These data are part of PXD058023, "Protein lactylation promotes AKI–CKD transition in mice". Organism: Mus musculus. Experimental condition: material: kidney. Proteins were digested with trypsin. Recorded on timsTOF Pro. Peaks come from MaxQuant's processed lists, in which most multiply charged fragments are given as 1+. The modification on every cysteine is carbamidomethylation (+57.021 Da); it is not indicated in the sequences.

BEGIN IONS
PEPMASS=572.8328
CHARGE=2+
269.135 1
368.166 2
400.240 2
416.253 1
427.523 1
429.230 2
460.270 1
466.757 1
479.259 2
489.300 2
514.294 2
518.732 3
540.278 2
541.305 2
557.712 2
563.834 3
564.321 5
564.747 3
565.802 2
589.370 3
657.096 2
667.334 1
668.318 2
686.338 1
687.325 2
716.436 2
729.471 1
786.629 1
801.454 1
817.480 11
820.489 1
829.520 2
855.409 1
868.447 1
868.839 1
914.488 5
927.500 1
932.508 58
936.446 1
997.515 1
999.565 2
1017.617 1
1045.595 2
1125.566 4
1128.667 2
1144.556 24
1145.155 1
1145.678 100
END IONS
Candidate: VIDTQQKVK[+86.0368]
How sure: possible
Could also be: VIDTQQK[+86.0368]VK, unlikely
The site of the modification is ambiguous.
Source protein: Prefoldin subunit 1 (Pfdn1, Q9CWM4)
Protein's organism: Mus musculus
Neutral mass: 1143.651 Da
Peak annotations for the first candidate:
mz,ion
400.240,y6-H2O++
429.230,b4
466.757,y7++
514.294,y8-H2O++
563.834,parent-H2O++
564.321,parent-NH3++
667.334,b6-H2O
668.318,b6-NH3
716.436,y5
817.480,y6
914.488,y7-H2O
932.508,y7
1045.595,y8